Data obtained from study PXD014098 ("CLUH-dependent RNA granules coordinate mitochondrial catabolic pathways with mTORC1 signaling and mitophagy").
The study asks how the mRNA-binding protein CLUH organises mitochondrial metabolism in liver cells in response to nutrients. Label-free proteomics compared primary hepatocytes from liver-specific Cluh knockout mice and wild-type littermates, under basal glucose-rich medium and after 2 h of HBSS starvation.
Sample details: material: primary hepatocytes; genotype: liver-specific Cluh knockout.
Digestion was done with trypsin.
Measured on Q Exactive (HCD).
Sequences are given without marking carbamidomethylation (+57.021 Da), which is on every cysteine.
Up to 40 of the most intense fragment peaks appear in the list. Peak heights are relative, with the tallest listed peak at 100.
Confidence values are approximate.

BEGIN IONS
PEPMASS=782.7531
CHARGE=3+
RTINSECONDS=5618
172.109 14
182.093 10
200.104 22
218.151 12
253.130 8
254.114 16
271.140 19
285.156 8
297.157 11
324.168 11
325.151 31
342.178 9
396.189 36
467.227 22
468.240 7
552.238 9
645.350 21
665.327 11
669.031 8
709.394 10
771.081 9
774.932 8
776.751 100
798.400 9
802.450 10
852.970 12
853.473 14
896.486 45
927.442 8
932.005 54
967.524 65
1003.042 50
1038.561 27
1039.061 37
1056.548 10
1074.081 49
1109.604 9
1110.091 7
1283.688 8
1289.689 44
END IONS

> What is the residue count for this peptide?
23 amino acid residues.

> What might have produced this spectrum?
QAAAAAASTSVKPIFSRDLNEAK
Confidence: 0.99
Other contenders: none found

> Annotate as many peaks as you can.
172.109 is a2 | 182.093 is b2-18 | 200.104 is b2 | 218.151 is y2 | 253.130 is b3-18 | 254.114 is b3-17 | 271.140 is b3 | 285.156 is internal-AAAA | 324.168 is b4-18 | 325.151 is b4-17 | 342.178 is b4 | 396.189 is b5-17 | 467.227 is b6-17 | 645.350 is y11^2+ | 709.394 is y12^2+ | 776.751 is precursor-18^3+ | 802.450 is y14^2+ | 852.970 is y15^2+ | 853.473 is y15^2+ isotope | 896.486 is y16^2+ | 932.005 is y17^2+ | 967.524 is y18^2+ | 1003.042 is y19^2+ | 1038.561 is y20^2+ | 1039.061 is y20^2+ isotope | 1056.548 is b21-17^2+ | 1074.081 is y21^2+ | 1109.604 is y22^2+ | 1289.689 is y11

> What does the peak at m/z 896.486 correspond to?
m/z 896.486, ion y16^2+, the last 16 residues (STSVKPIFSRDLNEAK), charge 2+.

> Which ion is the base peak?
The signal at m/z 776.751 corresponds to precursor-18^3+, namely the whole peptide after loss of water.

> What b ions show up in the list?
b2, b3 and b4.